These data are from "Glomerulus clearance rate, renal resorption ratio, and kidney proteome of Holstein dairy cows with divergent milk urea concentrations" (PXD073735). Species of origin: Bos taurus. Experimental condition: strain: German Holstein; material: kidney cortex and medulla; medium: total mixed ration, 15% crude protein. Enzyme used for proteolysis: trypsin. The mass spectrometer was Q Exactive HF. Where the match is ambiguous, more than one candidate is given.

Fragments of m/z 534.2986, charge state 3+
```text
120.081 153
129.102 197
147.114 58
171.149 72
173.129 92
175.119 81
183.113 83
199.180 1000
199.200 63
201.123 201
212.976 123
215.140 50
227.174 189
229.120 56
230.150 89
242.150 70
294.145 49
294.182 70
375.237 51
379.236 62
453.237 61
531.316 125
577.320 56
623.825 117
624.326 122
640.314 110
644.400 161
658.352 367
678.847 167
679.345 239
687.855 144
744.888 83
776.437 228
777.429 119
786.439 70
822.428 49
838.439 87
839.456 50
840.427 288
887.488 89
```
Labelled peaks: 173.129 (IS-CO internal), 175.119 (y1), 183.113 (IS-H2O internal), 199.180 (a2), 201.123 (IS internal), 215.140 (LT internal), 227.174 (b2), 229.120 (DL internal), 230.150 (TK internal), 242.150 (LQ internal), 375.237 (y3), 623.825 (y11^2), 624.326 (y11^2 13C), 658.352 (y6), 678.847 (y12-H2O^2), 679.345 (y12-NH3^2), 687.855 (y12^2), 786.439 (y7), 887.488 (y8)
Suggested sequence: LLQMDLTKPADISR
Confidence in the match: 90%
Formula: C69H121N19O22S | Matched intensity: 59% | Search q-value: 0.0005 | Protein: 11-beta-hydroxysteroid dehydrogenase type 2 (HSD11B2, F1N3U0) | Location: 134-147 | Precursor neutral mass: 1599.874 Da | Order not fixed by the main ion series: M4-L6, P9-D11, I12-S13